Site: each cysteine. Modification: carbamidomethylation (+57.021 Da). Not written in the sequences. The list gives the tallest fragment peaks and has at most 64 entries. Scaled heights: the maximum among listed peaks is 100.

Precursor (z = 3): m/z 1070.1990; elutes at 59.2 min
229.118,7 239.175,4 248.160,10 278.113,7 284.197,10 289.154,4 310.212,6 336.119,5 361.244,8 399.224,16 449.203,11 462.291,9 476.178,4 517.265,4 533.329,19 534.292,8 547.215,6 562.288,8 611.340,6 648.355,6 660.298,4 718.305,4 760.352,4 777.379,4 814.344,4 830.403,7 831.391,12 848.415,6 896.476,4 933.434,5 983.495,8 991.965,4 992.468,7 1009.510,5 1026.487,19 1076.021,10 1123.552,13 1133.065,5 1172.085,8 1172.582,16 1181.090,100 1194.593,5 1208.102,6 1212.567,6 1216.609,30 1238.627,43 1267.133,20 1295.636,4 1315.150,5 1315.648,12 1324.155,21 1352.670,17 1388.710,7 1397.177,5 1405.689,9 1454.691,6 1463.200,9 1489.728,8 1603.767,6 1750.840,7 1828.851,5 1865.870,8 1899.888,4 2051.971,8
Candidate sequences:
  GILDYNTAPLVSVDFNHNPASSTFDATLTK 99%
Mods: none; Share of listed intensity explained: 83%; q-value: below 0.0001; Observed mass: 3207.575 Da
Matched peaks:
229.118,7[LD internal] 239.175,4[n/a] 248.160,10[y2] 278.113,7[YN internal] 284.197,10[b3] 289.154,4[n/a] 310.212,6[PLV internal] 336.119,5[n/a] 361.244,8[y3] 399.224,16[b4] 449.203,11[SVDF internal] 462.291,9[y4] 476.178,4[n/a] 517.265,4[n/a] 533.329,19[y5] 534.292,8[a5] 547.215,6[n/a] 562.288,8[b5] 611.340,6[PLVSVD internal] 648.355,6[y6] 660.298,4[n/a] 718.305,4[n/a] 760.352,4[b7-NH3] 777.379,4[b7] 814.344,4[n/a] 830.403,7[b8-H2O] 831.391,12[b8-NH3] 848.415,6[b8] 896.476,4[y8] 933.434,5[y17 2+] 983.495,8[n/a] 991.965,4[n/a] 992.468,7[n/a] 1009.510,5[n/a] 1026.487,19[y19 2+] 1076.021,10[y20 2+] 1123.552,13[n/a] 1133.065,5[n/a] 1172.085,8[y22-H2O 2+] 1172.582,16[y22-NH3 2+] 1181.090,100[y22 2+] 1194.593,5[n/a] 1208.102,6[y23-NH3 2+] 1212.567,6[n/a] 1216.609,30[y23 2+] 1238.627,43[y12] 1267.133,20[y24 2+] 1295.636,4[n/a] 1315.150,5[y25-H2O 2+] 1315.648,12[y25-NH3 2+] 1324.155,21[y25 2+] 1352.670,17[y13] 1388.710,7[n/a] 1397.177,5[y26-NH3 2+] 1405.689,9[y26 2+] 1454.691,6[y27-NH3 2+] 1463.200,9[y27 2+] 1489.728,8[y14] 1603.767,6[y15] 1750.840,7[y16] 1828.851,5[n/a] 1865.870,8[y17] 1899.888,4[n/a] 2051.971,8[y19]

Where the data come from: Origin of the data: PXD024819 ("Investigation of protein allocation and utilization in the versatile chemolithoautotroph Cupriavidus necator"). The sample under study is from Cupriavidus necator H16. The sample: strain: H16 (DSM 428); genome: GCA_000009285.2; material: whole cells; setting: chemostat steady state; medium: minimal medium, ammonium limitation (fructose carbon source); dilution rate: 0.25 per hour. Protease used: trypsin. MS/MS on Q Exactive HF, fragmentation by HCD.